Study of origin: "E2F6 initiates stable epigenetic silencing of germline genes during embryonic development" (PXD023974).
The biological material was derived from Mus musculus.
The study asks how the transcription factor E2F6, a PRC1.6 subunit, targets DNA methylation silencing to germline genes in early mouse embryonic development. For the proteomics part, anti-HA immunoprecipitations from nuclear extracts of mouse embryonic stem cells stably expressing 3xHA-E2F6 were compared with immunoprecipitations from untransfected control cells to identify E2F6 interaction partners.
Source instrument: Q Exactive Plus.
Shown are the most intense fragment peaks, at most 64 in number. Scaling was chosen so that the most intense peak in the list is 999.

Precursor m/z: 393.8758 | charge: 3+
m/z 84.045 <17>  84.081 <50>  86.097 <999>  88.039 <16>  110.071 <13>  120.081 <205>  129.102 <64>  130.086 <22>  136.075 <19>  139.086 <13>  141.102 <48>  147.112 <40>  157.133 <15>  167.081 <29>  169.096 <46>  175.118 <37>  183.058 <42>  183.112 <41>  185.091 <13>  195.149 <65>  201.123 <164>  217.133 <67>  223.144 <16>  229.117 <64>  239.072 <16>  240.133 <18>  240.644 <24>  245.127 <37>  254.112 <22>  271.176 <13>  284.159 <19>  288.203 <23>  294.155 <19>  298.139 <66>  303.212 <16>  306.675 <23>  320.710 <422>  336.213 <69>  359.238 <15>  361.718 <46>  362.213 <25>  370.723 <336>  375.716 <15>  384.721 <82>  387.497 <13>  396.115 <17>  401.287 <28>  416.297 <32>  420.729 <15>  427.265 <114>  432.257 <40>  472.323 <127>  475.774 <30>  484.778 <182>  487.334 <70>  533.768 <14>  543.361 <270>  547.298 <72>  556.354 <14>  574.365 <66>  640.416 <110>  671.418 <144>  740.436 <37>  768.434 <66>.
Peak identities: y1+ +K 147.112; y2+ +R 303.212; y3+ +L 416.297; y4+ +A 487.334; y5+ +S 574.365; y6+ +P 671.418; y6++ 336.213; y9++ +DIS(ph) 533.768; b2+ +ID 229.117; y1-H2O+ 129.102; y1-NH3+ 130.086; y5-H2O+ 556.354; y7-H3PO4+ 740.436; y7-H3PO4++ 370.723; y8-H3PO4++ 427.265; y9-H3PO4++ 484.778; a2+ 201.123; int. PS-H2O 167.081; int. PS 185.091; int. DIS(ph) 396.115; immonium K-NH3 84.081; immonium L/I 86.097; immonium D 88.039
Interpretation: IDIS(ph)PSALRK
Certainty: 99%
Formula: C48H87N14O18P | Calculated monoisotopic mass: 1178.6060 Da | Protein match: Bcl-2-associated transcription factor 1 (Bclaf1, Q8K019) | Position in protein: 653-662 | Protein's organism: Mus musculus | Residues whose order the peaks leave open: I3-S4